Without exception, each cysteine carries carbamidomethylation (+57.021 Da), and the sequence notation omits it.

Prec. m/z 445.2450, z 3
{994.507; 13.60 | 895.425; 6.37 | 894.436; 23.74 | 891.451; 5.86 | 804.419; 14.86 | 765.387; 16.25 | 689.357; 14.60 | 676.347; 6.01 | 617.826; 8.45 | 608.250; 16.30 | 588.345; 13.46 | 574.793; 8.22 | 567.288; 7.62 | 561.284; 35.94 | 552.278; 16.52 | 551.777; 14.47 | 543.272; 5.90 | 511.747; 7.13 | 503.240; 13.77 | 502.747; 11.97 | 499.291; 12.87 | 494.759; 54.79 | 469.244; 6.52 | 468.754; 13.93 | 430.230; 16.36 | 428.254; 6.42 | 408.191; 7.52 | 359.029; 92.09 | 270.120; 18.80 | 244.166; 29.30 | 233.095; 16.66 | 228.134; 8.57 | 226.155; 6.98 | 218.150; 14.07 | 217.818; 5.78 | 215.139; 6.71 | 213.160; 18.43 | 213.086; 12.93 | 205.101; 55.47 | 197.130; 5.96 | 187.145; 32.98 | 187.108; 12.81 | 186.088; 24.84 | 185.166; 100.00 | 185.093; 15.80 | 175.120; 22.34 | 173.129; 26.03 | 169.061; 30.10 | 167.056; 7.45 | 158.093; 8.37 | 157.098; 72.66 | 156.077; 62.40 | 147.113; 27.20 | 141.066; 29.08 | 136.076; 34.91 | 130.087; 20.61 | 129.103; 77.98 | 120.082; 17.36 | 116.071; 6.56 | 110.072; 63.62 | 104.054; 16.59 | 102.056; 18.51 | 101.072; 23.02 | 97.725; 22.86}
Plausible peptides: {"VIVQEHEAPSPK": "99%"}
PTMs: none | Chemical formula: C59H96N16O19 | Monoisotopic mass: 1332.7038 Da | Explained intensity: 43% | Bonds covered: 9 of 11 | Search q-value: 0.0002 | From protein: Titin-like (NEMVEDRAFT_v1g198679, A7RL36) | Protein positions: 1462-1473 | Species: Nematostella vectensis | Measured neutral mass: 1332.713 Da
Assigned peaks: 101.072 -> imm. Q, 102.056 -> imm. E, 110.072 -> imm. H, 129.103 -> y1-H2O+, 130.087 -> y1-NH3+, 147.113 -> y1+, 157.098 -> y3-H2O++, 185.166 -> a2+, 213.160 -> b2+, 226.155 -> y2-H2O+, 244.166 -> y2+, 428.254 -> y4+, 499.291 -> y5+, 502.747 -> y9-H2O++, 503.240 -> y9-NH3++, 511.747 -> y9++, 552.278 -> y10-H2O++, 561.284 -> y10++, 617.826 -> y11++, 689.357 -> b6-NH3+, 765.387 -> y7+, 894.436 -> y8+

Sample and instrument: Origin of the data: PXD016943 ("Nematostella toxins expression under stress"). Species: Nematostella vectensis. The sample: material: whole polyps (3 females pooled); strain: North Carolina population; treatment: control (20 °C, normal conditions). For digestion, trypsin was used. Fragmentation by HCD; spectra measured on Q Exactive.